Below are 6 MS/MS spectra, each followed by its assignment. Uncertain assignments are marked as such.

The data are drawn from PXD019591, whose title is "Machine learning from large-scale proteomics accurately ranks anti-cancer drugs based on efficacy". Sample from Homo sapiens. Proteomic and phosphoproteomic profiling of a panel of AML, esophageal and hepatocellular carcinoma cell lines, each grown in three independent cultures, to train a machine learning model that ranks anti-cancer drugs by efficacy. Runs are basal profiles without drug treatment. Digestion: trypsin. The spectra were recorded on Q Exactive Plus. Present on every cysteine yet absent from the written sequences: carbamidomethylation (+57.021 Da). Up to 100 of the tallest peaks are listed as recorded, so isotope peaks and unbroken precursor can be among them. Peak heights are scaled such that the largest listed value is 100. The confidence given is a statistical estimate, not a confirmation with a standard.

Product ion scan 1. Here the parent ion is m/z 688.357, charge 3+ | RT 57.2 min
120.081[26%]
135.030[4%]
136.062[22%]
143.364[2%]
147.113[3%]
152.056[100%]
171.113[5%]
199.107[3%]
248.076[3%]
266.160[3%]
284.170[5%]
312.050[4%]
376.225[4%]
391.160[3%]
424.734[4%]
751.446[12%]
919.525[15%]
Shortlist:
  TPLSTGGTLAFVS(ph)PSLAVHK (confidence 80%)
  none of these (confidence 20%)
Explained peaks: immonium F 120.081, y1 147.113, a2 171.113, b2 199.107, y2-H2O 266.160, y2 284.170, y7²⁺ 376.225, y7 751.446

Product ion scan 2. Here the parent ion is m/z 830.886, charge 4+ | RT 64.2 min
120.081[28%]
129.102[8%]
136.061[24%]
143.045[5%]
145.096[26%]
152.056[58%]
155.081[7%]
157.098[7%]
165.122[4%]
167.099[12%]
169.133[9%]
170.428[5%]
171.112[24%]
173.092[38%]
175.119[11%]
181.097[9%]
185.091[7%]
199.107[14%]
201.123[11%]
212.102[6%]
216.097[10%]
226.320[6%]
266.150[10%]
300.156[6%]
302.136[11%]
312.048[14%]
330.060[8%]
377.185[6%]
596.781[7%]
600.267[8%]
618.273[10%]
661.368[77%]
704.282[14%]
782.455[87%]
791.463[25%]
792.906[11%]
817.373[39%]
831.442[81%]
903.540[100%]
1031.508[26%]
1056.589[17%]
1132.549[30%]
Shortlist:
  TAESQTPTPSATSFFSGKS(ph)PVTTLLECMHK (confidence 20%)
  TAESQTPT(ph)PSATSFFSGKSPVTTLLECMHK (confidence 15%)
  TAESQTPTPSATS(ph)FFSGKSPVTTLLECMHK (confidence 5%)
  TAESQTPTPS(ph)ATSFFSGKSPVTTLLECMHK (confidence 5%)
  none of these (confidence 55%)
Explained peaks under the best match: immonium F 120.081, y1-H2O 129.102, a2 145.096, b2-H2O 155.081, b2 173.092, int TPT 300.156, b3 302.136, b6-H2O 600.267, b6 618.273, y5 704.282, y6 817.373, y8 1031.508, y9 1132.549

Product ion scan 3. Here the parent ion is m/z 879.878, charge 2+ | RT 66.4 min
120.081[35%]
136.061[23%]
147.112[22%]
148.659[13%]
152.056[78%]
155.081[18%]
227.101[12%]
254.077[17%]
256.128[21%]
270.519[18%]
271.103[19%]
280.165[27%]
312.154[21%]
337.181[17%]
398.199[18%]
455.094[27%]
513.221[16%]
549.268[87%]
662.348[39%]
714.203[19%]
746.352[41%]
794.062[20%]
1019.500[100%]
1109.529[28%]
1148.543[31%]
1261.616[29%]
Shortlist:
  S(ph)NSELEDEILCLEK (confidence 80%)
  SNS(ph)ELEDEILCLEK (confidence 15%)
Explained peaks under the best match: y1 147.112, b3-H3PO4 271.103, b5-H3PO4 513.221, y4 549.268, y5 662.348, y8 1019.500, y9 1148.543, y10 1261.616

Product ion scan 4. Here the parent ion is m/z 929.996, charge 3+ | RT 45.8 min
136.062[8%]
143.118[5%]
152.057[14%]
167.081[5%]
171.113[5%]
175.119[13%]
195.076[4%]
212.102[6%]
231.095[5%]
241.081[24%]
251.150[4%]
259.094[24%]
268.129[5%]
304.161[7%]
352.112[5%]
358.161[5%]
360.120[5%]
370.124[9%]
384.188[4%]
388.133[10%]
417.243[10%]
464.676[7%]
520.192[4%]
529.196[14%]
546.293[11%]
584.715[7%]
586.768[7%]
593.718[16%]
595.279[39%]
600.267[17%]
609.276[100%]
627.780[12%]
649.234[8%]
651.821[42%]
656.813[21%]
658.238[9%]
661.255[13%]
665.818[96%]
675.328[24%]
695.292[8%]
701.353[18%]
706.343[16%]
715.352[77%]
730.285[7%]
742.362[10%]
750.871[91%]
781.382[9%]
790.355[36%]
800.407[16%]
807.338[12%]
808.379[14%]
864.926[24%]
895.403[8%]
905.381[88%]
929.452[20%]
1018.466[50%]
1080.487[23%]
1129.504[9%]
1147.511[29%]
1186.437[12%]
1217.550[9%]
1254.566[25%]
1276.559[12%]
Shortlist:
  EEEEEEEGSIMNGST(ph)AEDEEQT(ph)R (confidence 20%)
  EEEEEEEGSIMNGS(ph)TAEDEEQT(ph)R (confidence 15%)
  EEEEEEEGSIMNGS(ph)T(ph)AEDEEQTR (confidence 10%)
  EEEEEEEGS(ph)IMNGSTAEDEEQT(ph)R (confidence 5%)
  none of these (confidence 50%)
Explained peaks under the best match: y1 175.119, a2 231.095, b2-H2O 241.081, b2 259.094, b3-H2O 370.124, b3 388.133, y8-H2O²⁺ 520.192, y8²⁺ 529.196

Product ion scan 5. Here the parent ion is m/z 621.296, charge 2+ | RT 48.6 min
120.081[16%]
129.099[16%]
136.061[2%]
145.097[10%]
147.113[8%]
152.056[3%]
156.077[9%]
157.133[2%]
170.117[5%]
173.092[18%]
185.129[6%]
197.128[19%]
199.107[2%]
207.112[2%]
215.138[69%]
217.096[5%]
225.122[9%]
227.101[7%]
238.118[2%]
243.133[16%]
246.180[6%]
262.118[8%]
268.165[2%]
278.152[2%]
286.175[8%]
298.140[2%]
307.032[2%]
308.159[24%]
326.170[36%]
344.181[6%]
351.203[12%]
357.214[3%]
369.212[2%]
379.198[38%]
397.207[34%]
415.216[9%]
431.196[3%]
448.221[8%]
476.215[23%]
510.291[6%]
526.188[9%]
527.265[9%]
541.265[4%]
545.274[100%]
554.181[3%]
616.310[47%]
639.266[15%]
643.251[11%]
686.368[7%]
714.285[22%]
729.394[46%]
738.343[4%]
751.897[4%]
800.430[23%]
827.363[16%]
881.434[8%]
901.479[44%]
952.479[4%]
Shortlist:
  EITALAPS(ph)TMK (confidence 85%)
  EITALAPST(ph)MK (confidence 10%)
Explained peaks under the best match: int TA-CO 145.097, y1 147.113, int AL-CO 157.133, int TA 173.092, int AL 185.129, a2 215.138, b2-H2O 225.122, b2 243.133, int ITA-H2O 268.165, y2 278.152, int ITA 286.175, b3-H2O 326.170, b3 344.181, int TALA 357.214, y3 379.198, b4-H2O 397.207, b4 415.216, y4-H3PO4 448.221, b5-H2O 510.291, y5-H3PO4 545.274, y6-H3PO4 616.310, y5 643.251, y6 714.285, y7-H3PO4 729.394, y8-H3PO4 800.430, y7 827.363, y9-H3PO4 901.479

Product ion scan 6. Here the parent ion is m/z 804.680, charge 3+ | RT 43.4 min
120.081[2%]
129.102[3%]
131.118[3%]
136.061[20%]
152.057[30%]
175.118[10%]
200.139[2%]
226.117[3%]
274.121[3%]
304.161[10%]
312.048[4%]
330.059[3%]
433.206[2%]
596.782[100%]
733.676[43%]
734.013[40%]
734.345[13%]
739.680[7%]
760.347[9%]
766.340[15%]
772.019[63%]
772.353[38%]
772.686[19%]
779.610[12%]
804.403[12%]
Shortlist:
  DGPPLRGS(ph)NMDFREPTEEER (confidence 90%)
Explained peaks: immonium F 120.081, y1 175.118, y2 304.161, y3 433.206, y9²⁺ 596.782, y6 760.347, y19³⁺ 766.340, precursor-H3PO4³⁺ 772.019, precursor-H3PO4³⁺ 13C 772.353, precursor-H3PO4³⁺ 13C2 772.686